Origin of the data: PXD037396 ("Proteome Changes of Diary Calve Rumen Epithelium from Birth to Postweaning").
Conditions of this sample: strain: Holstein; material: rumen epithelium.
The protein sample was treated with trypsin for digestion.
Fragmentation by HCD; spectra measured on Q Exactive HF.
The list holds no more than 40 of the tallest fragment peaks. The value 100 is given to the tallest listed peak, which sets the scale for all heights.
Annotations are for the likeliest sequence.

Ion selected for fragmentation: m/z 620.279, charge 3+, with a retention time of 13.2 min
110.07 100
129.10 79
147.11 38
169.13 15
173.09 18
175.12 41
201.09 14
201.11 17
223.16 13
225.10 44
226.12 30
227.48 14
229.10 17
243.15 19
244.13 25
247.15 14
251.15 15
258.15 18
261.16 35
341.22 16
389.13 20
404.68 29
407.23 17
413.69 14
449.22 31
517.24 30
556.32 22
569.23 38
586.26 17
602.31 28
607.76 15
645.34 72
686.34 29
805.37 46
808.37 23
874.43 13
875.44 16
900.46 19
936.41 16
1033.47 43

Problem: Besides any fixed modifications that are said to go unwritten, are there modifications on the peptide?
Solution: Modified: yes (carbamidomethylation on C10).

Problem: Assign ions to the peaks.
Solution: 110.07 Imm-H, 129.10 y1-H2O, 147.11 y1, 225.10 b2, 244.13 y2-NH3, 261.16 y2, 389.13 internal PMC(+57.02), 404.68 b7-H2O(2+), 413.69 b7(2+), 449.22 y4, 517.24 y9(2+), 569.23 b5, 607.76 b10(2+), 645.34 y6, 805.37 y7, 808.37 b7-H2O, 936.41 y8, 1033.47 y9

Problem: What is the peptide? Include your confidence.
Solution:
1. HSQTDKEPMC(+57.02)PVGMNK | 99%